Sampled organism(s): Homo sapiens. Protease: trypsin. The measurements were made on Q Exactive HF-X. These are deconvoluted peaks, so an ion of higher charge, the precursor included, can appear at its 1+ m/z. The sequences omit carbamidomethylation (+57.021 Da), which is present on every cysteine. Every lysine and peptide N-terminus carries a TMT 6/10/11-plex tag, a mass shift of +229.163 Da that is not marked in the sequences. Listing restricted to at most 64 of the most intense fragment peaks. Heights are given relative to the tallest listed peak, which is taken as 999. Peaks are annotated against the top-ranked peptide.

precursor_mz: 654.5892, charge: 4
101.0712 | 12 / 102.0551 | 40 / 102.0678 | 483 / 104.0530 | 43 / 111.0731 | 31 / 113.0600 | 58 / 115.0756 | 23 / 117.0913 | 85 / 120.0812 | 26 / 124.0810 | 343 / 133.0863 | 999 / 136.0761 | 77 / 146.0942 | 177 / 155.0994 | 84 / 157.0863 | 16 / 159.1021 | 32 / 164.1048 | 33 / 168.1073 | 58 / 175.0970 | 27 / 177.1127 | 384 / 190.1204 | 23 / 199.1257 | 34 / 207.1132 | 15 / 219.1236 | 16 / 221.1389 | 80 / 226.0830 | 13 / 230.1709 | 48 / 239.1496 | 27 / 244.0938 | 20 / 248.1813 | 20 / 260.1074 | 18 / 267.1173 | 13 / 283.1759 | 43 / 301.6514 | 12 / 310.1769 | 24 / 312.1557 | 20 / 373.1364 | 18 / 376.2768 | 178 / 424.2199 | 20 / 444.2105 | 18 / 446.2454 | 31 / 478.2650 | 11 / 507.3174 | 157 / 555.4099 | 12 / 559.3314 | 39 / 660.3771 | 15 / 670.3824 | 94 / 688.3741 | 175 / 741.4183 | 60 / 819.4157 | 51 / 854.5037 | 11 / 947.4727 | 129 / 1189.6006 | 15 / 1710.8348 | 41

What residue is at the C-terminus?
Lysine (K)

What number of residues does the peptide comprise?
Length: 18 residues.

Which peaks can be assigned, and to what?
101.0712 [Q immonium], 102.0551 [E immonium], 104.0530 [M immonium], 136.0761 [Y immonium], 230.1709 [cleaved tag], 373.1364 [internal NEE], 376.2768 [y1], 444.2105 [internal ESLN], 446.2454 [b2], 507.3174 [y2], 559.3314 [b3], 660.3771 [a4], 670.3824 [y3], 688.3741 [b4], 741.4183 [y4], 819.4157 [b5], 854.5037 [y5], 947.4727 [b6], 1189.6006 [b8]

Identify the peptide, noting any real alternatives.
1) TDLEMQIESLNEELAYMK | confident